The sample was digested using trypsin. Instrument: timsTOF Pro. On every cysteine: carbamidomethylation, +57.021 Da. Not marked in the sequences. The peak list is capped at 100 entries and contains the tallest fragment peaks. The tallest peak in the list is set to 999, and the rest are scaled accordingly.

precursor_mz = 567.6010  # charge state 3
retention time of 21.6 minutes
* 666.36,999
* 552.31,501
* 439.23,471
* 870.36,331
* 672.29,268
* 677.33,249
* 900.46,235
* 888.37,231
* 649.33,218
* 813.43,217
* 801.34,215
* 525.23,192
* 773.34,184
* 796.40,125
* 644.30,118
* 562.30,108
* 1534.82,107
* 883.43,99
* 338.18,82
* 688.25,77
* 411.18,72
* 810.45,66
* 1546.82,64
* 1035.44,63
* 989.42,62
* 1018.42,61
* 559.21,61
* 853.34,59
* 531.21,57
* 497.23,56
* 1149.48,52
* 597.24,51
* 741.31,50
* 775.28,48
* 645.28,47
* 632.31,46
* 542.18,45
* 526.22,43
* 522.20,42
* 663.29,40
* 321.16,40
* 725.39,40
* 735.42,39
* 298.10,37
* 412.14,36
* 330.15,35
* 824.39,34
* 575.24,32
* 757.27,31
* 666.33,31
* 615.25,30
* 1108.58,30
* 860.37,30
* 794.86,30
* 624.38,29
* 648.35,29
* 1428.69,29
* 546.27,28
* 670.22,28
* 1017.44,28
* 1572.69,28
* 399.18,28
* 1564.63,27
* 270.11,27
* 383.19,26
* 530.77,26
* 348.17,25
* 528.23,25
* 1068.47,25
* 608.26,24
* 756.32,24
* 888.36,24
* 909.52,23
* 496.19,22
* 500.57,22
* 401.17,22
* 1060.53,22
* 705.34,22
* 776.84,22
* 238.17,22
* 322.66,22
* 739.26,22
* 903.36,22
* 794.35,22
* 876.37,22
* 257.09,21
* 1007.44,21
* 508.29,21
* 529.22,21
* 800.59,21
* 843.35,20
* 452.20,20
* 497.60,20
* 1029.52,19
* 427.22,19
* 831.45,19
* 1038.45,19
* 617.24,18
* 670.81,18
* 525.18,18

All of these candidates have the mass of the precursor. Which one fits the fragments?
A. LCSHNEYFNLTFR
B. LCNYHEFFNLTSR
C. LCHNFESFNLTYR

Candidate C. For the b and y ions, the match counts are 4 for A, 1 for B and 16 for C.

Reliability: secure
Assignments: y5 (666.36); y4 (552.31); y3 (439.23); b7-H2O (870.36); b5 (672.29); y7 (900.46); y5-NH3 (649.33); y6 (813.43); b6 (801.34); b4 (525.23); a6 (773.34); y6-NH3 (796.40); a5 (644.30); y7-NH3 (883.43); y2 (338.18); b3 (411.18); b8 (1035.44); b8-NH3 (1018.42); CHNF internal (559.21); a4 (497.23); b9 (1149.48); y2-NH3 (321.16); CHN internal (412.14); b9^2 (575.24); a7 (860.37); y12^2 M+1 (794.86); y5-H2O (648.35); HNF internal (399.18); a3 (383.19); b7 (888.36); b6^2 (401.17); y11-H2O^2 (705.34); y12^2 (794.35); a8 (1007.44)